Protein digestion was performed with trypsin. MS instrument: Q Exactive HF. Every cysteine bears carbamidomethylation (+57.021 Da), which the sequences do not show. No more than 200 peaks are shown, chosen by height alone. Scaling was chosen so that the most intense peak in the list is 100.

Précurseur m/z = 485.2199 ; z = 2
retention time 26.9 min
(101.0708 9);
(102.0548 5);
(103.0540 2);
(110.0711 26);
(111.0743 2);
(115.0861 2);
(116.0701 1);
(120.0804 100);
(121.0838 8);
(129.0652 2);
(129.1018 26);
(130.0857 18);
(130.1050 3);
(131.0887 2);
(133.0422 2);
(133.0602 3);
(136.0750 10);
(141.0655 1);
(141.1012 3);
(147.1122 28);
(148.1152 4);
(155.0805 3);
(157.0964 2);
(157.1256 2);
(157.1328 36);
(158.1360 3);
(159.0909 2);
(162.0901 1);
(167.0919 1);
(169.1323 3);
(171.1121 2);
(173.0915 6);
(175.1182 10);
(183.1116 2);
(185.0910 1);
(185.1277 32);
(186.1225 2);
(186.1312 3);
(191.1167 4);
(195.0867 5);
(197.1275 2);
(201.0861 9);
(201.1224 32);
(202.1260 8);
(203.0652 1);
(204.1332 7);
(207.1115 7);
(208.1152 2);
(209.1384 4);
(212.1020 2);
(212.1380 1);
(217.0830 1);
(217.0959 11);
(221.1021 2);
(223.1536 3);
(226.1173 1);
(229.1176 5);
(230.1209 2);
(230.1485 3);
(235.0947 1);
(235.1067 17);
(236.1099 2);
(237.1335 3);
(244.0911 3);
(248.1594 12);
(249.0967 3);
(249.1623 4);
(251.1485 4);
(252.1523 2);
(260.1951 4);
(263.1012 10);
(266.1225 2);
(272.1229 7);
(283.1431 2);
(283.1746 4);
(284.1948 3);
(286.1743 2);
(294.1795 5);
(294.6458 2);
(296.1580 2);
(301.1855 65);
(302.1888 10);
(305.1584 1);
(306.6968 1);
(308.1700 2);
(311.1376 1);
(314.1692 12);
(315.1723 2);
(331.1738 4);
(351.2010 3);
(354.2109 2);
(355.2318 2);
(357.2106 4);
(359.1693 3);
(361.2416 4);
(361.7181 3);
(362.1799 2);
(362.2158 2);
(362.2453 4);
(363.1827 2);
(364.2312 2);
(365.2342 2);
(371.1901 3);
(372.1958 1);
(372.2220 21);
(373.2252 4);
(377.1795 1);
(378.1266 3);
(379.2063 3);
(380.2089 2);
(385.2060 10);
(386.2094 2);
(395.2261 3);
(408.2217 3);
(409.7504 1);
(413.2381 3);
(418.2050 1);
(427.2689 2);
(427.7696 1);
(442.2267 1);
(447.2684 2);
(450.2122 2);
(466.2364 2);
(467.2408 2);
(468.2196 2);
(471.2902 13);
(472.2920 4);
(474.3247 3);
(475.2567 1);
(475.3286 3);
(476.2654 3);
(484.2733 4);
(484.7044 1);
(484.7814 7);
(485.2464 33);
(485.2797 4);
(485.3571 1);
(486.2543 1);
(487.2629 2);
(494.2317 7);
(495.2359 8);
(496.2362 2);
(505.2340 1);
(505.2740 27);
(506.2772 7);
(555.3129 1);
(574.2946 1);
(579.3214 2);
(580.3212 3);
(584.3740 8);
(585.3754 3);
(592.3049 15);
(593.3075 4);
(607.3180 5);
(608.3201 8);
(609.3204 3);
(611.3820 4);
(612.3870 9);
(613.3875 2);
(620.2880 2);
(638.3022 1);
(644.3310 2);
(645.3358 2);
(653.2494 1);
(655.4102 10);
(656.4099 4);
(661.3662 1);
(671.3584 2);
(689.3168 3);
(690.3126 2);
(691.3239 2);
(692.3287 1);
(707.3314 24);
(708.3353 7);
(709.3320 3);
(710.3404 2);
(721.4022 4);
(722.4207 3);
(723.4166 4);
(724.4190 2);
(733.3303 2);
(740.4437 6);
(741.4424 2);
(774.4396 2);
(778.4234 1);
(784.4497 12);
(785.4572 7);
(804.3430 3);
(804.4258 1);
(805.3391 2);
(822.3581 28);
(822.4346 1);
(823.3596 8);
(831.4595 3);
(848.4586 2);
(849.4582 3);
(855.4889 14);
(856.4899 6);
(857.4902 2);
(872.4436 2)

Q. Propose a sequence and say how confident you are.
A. FDDSPGGFK
Estimated confidence: almost certain
Runners-up: none

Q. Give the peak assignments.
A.
  120.0804 Imm-F
  822.3581 y8
  147.1122 y1
  505.2740 y5
  129.1018 y1-H2O
  707.3314 y7
  130.0857 y1-NH3
  235.1067 a2
  592.3049 y6
  263.1012 b2
  823.3596 y8 M+1
  121.0838 Imm-F M+1
  708.3353 y7 M+1
  506.2772 y5 M+1
  294.1795 y2
  593.3075 y6 M+1
  148.1152 y1 M+1
  709.3320 y7 M+2
  378.1266 b3
  130.1050 y1-H2O M+1
  689.3168 y7-H2O
  804.3430 y8-H2O
  359.1693 PGGF internal
  408.2217 y4
  351.2010 y3
  212.1020 PGG internal
  236.1099 a2 M+1
  710.3404 y7 M+3
  805.3391 y8-H2O M+1
  131.0887 y1-NH3 M+1
  574.2946 y6-H2O
Likely co-fragmented peptide: IAEAIVAPGK/2 at m/z 484.79, with b2 185.1277, y2 204.1332, y3 301.1855, b3 314.1692, y4 372.2220, b4 385.2060, y5 471.2902, y6 584.3740, y7 655.4102, y8 784.4497, y9 855.4889